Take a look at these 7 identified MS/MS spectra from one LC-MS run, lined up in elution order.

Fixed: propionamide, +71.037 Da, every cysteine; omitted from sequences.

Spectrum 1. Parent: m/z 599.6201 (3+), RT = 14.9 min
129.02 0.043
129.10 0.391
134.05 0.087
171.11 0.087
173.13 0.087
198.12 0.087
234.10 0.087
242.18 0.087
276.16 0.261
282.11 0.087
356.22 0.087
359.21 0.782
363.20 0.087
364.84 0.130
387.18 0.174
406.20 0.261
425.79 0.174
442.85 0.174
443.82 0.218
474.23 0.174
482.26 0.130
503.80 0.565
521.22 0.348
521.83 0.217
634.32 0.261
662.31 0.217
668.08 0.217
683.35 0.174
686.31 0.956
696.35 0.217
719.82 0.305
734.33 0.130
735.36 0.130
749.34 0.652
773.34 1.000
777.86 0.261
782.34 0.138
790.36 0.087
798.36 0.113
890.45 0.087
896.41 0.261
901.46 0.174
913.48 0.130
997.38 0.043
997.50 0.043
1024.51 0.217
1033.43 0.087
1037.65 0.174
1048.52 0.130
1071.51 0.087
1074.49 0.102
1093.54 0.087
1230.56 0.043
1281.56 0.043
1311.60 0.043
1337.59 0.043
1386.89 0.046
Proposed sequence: GGKYDLDFKSPDDPSR
ID confidence: secure
Lower-ranked matches: none found
Ions assigned:
129.02 0.043 n/a
129.10 0.391 n/a
134.05 0.087 n/a
171.11 0.087 n/a
173.13 0.087 n/a
198.12 0.087 n/a
234.10 0.087 n/a
242.18 0.087 n/a
276.16 0.261 n/a
282.11 0.087 n/a
356.22 0.087 n/a
359.21 0.782 y3
363.20 0.087 n/a
364.84 0.130 n/a
387.18 0.174 y7 2+
406.20 0.261 b4
425.79 0.174 n/a
442.85 0.174 n/a
443.82 0.218 n/a
474.23 0.174 y4
482.26 0.130 n/a
503.80 0.565 n/a
521.22 0.348 n/a
521.83 0.217 n/a
634.32 0.261 b6
662.31 0.217 b12 2+
668.08 0.217 n/a
683.35 0.174 n/a
686.31 0.956 y6
696.35 0.217 n/a
719.82 0.305 b13 2+
734.33 0.130 n/a
735.36 0.130 n/a
749.34 0.652 b7
773.34 1.000 y7
777.86 0.261 y13 2+
782.34 0.138 n/a
790.36 0.087 n/a
798.36 0.113 n/a
890.45 0.087 n/a
896.41 0.261 b8
901.46 0.174 y8
913.48 0.130 n/a
997.38 0.043 n/a
997.50 0.043 n/a
1024.51 0.217 b9
1033.43 0.087 n/a
1037.65 0.174 n/a
1048.52 0.130 y9
1071.51 0.087 n/a
1074.49 0.102 n/a
1093.54 0.087 b10-H2O
1230.56 0.043 n/a
1281.56 0.043 n/a
1311.60 0.043 n/a
1337.59 0.043 n/a
1386.89 0.046 n/a

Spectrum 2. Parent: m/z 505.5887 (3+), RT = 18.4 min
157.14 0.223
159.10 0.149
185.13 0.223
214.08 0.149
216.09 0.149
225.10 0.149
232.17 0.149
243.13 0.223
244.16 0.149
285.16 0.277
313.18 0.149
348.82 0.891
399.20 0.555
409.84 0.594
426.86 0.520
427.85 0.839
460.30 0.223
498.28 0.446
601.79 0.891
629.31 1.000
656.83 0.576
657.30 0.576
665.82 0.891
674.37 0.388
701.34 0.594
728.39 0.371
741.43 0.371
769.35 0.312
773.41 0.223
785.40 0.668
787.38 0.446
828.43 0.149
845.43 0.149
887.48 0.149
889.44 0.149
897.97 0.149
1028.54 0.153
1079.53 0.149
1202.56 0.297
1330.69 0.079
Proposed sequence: LAQSSGWGVMVSHR
ID confidence: secure
Lower-ranked matches: none found
Ions assigned:
157.14 0.223 n/a
159.10 0.149 n/a
185.13 0.223 b2
214.08 0.149 n/a
216.09 0.149 n/a
225.10 0.149 internal SH
232.17 0.149 n/a
243.13 0.223 n/a
244.16 0.149 n/a
285.16 0.277 n/a
313.18 0.149 b3
348.82 0.891 n/a
399.20 0.555 n/a
409.84 0.594 n/a
426.86 0.520 n/a
427.85 0.839 n/a
460.30 0.223 n/a
498.28 0.446 y4
601.79 0.891 y11 2+
629.31 1.000 y5
656.83 0.576 y12-H2O 2+
657.30 0.576 y12-NH3 2+
665.82 0.891 y12 2+
674.37 0.388 n/a
701.34 0.594 y13 2+
728.39 0.371 y6
741.43 0.371 n/a
769.35 0.312 b8-H2O
773.41 0.223 n/a
785.40 0.668 y7
787.38 0.446 b8
828.43 0.149 n/a
845.43 0.149 n/a
887.48 0.149 n/a
889.44 0.149 n/a
897.97 0.149 n/a
1028.54 0.153 n/a
1079.53 0.149 n/a
1202.56 0.297 y11
1330.69 0.079 n/a

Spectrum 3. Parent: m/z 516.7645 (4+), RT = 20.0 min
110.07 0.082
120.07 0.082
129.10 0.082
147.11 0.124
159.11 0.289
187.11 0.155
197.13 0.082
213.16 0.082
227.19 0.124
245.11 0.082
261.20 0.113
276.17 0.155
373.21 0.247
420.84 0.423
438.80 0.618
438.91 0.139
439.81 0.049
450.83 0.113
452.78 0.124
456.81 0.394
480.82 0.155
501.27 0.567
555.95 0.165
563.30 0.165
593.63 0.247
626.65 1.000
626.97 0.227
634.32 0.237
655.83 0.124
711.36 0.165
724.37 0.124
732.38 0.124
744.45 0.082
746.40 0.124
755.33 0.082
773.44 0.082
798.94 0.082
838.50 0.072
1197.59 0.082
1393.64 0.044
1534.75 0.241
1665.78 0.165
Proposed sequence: SVVLMSHLGRPDGNPMPEK
ID confidence: secure
Lower-ranked matches: none found
Ions assigned:
110.07 0.082 imm H
120.07 0.082 n/a
129.10 0.082 y1-H2O
147.11 0.124 y1
159.11 0.289 a2
187.11 0.155 b2
197.13 0.082 n/a
213.16 0.082 n/a
227.19 0.124 n/a
245.11 0.082 n/a
261.20 0.113 n/a
276.17 0.155 n/a
373.21 0.247 y3
420.84 0.423 n/a
438.80 0.618 n/a
438.91 0.139 n/a
439.81 0.049 n/a
450.83 0.113 n/a
452.78 0.124 n/a
456.81 0.394 n/a
480.82 0.155 n/a
501.27 0.567 n/a
555.95 0.165 n/a
563.30 0.165 n/a
593.63 0.247 y16 3+
626.65 1.000 y17 3+
626.97 0.227 n/a
634.32 0.237 n/a
655.83 0.124 y12 2+
711.36 0.165 n/a
724.37 0.124 y13 2+
732.38 0.124 b14 2+
744.45 0.082 n/a
746.40 0.124 n/a
755.33 0.082 y7-NH3
773.44 0.082 n/a
798.94 0.082 n/a
838.50 0.072 n/a
1197.59 0.082 y11
1393.64 0.044 n/a
1534.75 0.241 y14
1665.78 0.165 y15

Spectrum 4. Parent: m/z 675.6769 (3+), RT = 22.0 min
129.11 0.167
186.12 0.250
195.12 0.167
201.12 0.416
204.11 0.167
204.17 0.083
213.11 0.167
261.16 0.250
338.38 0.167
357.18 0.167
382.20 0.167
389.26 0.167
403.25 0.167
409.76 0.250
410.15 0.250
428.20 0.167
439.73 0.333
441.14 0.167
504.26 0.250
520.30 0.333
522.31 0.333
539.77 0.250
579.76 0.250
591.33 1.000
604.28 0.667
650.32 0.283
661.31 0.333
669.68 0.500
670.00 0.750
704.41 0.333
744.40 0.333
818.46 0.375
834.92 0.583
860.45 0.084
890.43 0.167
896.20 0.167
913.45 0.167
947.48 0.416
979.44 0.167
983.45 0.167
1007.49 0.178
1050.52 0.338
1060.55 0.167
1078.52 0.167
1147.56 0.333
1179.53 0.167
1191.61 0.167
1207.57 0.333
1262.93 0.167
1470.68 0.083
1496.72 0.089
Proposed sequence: DLQHRLDEAENLAMKGGK
ID confidence: secure
Lower-ranked matches: none found
Ions assigned:
129.11 0.167 n/a
186.12 0.250 y2-H2O
195.12 0.167 n/a
201.12 0.416 a2
204.11 0.167 n/a
204.17 0.083 n/a
213.11 0.167 n/a
261.16 0.250 y3
338.38 0.167 n/a
357.18 0.167 b3
382.20 0.167 n/a
389.26 0.167 n/a
403.25 0.167 n/a
409.76 0.250 n/a
410.15 0.250 n/a
428.20 0.167 n/a
439.73 0.333 b7 2+
441.14 0.167 n/a
504.26 0.250 n/a
520.30 0.333 y5
522.31 0.333 n/a
539.77 0.250 b9 2+
579.76 0.250 n/a
591.33 1.000 y6
604.28 0.667 b10 2+
650.32 0.283 n/a
661.31 0.333 b11 2+
669.68 0.500 prec-H2O 3+
670.00 0.750 prec-NH3 3+
704.41 0.333 y7
744.40 0.333 n/a
818.46 0.375 y8
834.92 0.583 y15 2+
860.45 0.084 b7-H2O
890.43 0.167 y16-NH3 2+
896.20 0.167 n/a
913.45 0.167 n/a
947.48 0.416 y9
979.44 0.167 n/a
983.45 0.167 n/a
1007.49 0.178 b8
1050.52 0.338 n/a
1060.55 0.167 n/a
1078.52 0.167 b9
1147.56 0.333 y11
1179.53 0.167 n/a
1191.61 0.167 n/a
1207.57 0.333 b10
1262.93 0.167 n/a
1470.68 0.083 n/a
1496.72 0.089 n/a

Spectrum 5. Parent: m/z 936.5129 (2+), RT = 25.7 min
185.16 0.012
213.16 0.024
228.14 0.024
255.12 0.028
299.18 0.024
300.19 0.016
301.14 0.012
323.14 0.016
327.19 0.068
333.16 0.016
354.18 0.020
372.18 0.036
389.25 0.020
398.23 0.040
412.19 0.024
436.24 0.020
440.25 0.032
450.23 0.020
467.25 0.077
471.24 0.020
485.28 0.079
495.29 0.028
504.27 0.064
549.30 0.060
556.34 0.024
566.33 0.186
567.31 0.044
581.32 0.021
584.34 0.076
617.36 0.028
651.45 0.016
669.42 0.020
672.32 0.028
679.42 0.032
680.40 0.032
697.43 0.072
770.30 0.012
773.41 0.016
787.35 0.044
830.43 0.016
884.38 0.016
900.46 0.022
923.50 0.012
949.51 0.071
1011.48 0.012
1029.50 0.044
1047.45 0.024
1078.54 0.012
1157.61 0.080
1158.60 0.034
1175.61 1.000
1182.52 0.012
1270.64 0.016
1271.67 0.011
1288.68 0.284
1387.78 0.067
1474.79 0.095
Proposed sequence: VLNASVIPEGQFIDNKK
ID confidence: secure
Lower-ranked matches: none found
Ions assigned:
185.16 0.012 a2
213.16 0.024 b2
228.14 0.024 n/a
255.12 0.028 n/a
299.18 0.024 n/a
300.19 0.016 internal SVI
301.14 0.012 n/a
323.14 0.016 n/a
327.19 0.068 n/a
333.16 0.016 n/a
354.18 0.020 n/a
372.18 0.036 n/a
389.25 0.020 y3
398.23 0.040 b4
412.19 0.024 n/a
436.24 0.020 n/a
440.25 0.032 n/a
450.23 0.020 n/a
467.25 0.077 b5-H2O
471.24 0.020 n/a
485.28 0.079 b5
495.29 0.028 n/a
504.27 0.064 y4
549.30 0.060 n/a
556.34 0.024 a6
566.33 0.186 b6-H2O
567.31 0.044 b6-NH3
581.32 0.021 n/a
584.34 0.076 b6
617.36 0.028 y5
651.45 0.016 n/a
669.42 0.020 n/a
672.32 0.028 n/a
679.42 0.032 b7-H2O
680.40 0.032 b7-NH3
697.43 0.072 b7
770.30 0.012 n/a
773.41 0.016 y14 2+
787.35 0.044 n/a
830.43 0.016 y15 2+
884.38 0.016 n/a
900.46 0.022 n/a
923.50 0.012 b9
949.51 0.071 y8
1011.48 0.012 n/a
1029.50 0.044 n/a
1047.45 0.024 n/a
1078.54 0.012 y9
1157.61 0.080 y10-H2O
1158.60 0.034 y10-NH3
1175.61 1.000 y10
1182.52 0.012 n/a
1270.64 0.016 n/a
1271.67 0.011 y11-NH3
1288.68 0.284 y11
1387.78 0.067 y12
1474.79 0.095 y13

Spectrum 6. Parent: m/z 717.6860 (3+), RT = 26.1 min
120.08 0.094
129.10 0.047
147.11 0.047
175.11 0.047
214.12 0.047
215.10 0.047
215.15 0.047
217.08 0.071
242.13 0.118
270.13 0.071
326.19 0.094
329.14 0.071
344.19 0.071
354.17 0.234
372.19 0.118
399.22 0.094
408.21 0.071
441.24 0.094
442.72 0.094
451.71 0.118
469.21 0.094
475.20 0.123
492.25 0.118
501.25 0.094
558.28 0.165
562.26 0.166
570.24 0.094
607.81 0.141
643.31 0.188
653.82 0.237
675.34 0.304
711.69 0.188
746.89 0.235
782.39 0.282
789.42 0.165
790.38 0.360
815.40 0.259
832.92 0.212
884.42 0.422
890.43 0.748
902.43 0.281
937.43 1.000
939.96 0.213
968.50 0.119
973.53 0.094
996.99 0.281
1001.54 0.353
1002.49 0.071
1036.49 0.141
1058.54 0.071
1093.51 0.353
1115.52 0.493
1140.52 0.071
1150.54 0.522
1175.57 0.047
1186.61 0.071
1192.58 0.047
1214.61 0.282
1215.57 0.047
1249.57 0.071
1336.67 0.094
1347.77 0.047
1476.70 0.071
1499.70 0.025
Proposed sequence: RGTGGVDTASVGGVFDISNADR
ID confidence: secure
Lower-ranked matches: none found
Ions assigned:
120.08 0.094 imm F
129.10 0.047 n/a
147.11 0.047 n/a
175.11 0.047 n/a
214.12 0.047 n/a
215.10 0.047 n/a
215.15 0.047 n/a
217.08 0.071 n/a
242.13 0.118 n/a
270.13 0.071 n/a
326.19 0.094 n/a
329.14 0.071 n/a
344.19 0.071 n/a
354.17 0.234 n/a
372.19 0.118 n/a
399.22 0.094 n/a
408.21 0.071 n/a
441.24 0.094 n/a
442.72 0.094 n/a
451.71 0.118 b10 2+
469.21 0.094 n/a
475.20 0.123 n/a
492.25 0.118 b11-H2O 2+
501.25 0.094 b11 2+
558.28 0.165 b13 2+
562.26 0.166 y5
570.24 0.094 n/a
607.81 0.141 b14 2+
643.31 0.188 b7
653.82 0.237 n/a
675.34 0.304 y6
711.69 0.188 prec-H2O 3+
746.89 0.235 n/a
782.39 0.282 n/a
789.42 0.165 n/a
790.38 0.360 y7
815.40 0.259 b9
832.92 0.212 n/a
884.42 0.422 b10-H2O
890.43 0.748 y18 2+
902.43 0.281 b10
937.43 1.000 y8
939.96 0.213 n/a
968.50 0.119 n/a
973.53 0.094 n/a
996.99 0.281 n/a
1001.54 0.353 n/a
1002.49 0.071 n/a
1036.49 0.141 y9
1058.54 0.071 b12
1093.51 0.353 y10
1115.52 0.493 b13
1140.52 0.071 n/a
1150.54 0.522 y11
1175.57 0.047 n/a
1186.61 0.071 a14
1192.58 0.047 n/a
1214.61 0.282 b14
1215.57 0.047 n/a
1249.57 0.071 n/a
1336.67 0.094 y13
1347.77 0.047 n/a
1476.70 0.071 b16
1499.70 0.025 n/a

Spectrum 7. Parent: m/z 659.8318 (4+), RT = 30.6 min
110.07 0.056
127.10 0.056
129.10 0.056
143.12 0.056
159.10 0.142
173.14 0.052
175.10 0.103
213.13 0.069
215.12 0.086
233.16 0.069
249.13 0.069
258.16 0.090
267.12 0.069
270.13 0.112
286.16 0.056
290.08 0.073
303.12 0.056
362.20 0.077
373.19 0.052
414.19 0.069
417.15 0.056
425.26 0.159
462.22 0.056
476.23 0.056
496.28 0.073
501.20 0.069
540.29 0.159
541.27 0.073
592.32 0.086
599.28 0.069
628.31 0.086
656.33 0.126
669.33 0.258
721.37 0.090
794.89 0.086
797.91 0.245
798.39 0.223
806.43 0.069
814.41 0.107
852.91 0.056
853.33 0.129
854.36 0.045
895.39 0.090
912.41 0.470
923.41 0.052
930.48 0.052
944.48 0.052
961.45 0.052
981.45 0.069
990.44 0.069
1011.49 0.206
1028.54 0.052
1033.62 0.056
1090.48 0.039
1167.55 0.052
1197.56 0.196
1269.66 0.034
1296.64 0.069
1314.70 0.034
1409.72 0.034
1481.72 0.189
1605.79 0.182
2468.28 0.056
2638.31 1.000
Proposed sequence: GIWHNENKTFLVWVNEEDHLR
ID confidence: probable
Lower-ranked matches: none found
Ions assigned:
110.07 0.056 imm H
127.10 0.056 n/a
129.10 0.056 n/a
143.12 0.056 n/a
159.10 0.142 n/a
173.14 0.052 n/a
175.10 0.103 n/a
213.13 0.069 n/a
215.12 0.086 n/a
233.16 0.069 n/a
249.13 0.069 n/a
258.16 0.090 n/a
267.12 0.069 n/a
270.13 0.112 n/a
286.16 0.056 n/a
290.08 0.073 n/a
303.12 0.056 n/a
362.20 0.077 n/a
373.19 0.052 n/a
414.19 0.069 n/a
417.15 0.056 n/a
425.26 0.159 y3
462.22 0.056 n/a
476.23 0.056 n/a
496.28 0.073 n/a
501.20 0.069 n/a
540.29 0.159 y4
541.27 0.073 n/a
592.32 0.086 n/a
599.28 0.069 y9 2+
628.31 0.086 n/a
656.33 0.126 n/a
669.33 0.258 y5
721.37 0.090 n/a
794.89 0.086 n/a
797.91 0.245 n/a
798.39 0.223 y6
806.43 0.069 n/a
814.41 0.107 n/a
852.91 0.056 n/a
853.33 0.129 n/a
854.36 0.045 n/a
895.39 0.090 y7-NH3
912.41 0.470 y7
923.41 0.052 n/a
930.48 0.052 n/a
944.48 0.052 n/a
961.45 0.052 b8-H2O
981.45 0.069 n/a
990.44 0.069 n/a
1011.49 0.206 y8
1028.54 0.052 n/a
1033.62 0.056 n/a
1090.48 0.039 n/a
1167.55 0.052 n/a
1197.56 0.196 y9
1269.66 0.034 n/a
1296.64 0.069 y10
1314.70 0.034 n/a
1409.72 0.034 y11
1481.72 0.189 n/a
1605.79 0.182 n/a
2468.28 0.056 n/a
2638.31 1.000 n/a

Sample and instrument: Derived from Dicentrarchus labrax. Protein cleavage by trypsin. The data come from TripleTOF 5600.